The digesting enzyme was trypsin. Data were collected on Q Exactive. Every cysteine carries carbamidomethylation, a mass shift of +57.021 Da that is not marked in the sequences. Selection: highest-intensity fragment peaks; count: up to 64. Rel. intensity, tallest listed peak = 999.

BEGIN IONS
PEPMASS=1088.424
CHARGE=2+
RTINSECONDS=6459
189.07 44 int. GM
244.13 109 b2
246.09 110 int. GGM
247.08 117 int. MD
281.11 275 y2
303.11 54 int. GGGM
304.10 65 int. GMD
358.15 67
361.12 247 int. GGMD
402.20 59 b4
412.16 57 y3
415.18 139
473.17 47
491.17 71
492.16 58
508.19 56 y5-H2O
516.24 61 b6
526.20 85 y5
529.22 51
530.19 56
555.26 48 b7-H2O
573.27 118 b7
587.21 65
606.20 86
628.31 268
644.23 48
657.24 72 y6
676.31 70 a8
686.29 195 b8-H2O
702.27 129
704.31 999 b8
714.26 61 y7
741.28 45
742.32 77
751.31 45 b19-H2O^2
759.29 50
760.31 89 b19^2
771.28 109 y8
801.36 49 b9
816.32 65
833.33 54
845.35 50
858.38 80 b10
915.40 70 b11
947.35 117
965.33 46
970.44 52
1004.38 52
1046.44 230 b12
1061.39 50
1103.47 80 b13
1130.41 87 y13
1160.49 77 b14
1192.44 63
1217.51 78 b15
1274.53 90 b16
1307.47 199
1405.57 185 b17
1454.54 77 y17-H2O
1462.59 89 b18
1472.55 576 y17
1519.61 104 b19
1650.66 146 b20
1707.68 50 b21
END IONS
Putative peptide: KDSAGGGMPGGMGGGGMGGMGGMDF
How sure: near certain, 99%
Could also be: nothing close
Mods: none | Formula: C85H134N26O31S5 | Calculated monoisotopic mass: 2174.8312 Da | Explained intensity: 72% | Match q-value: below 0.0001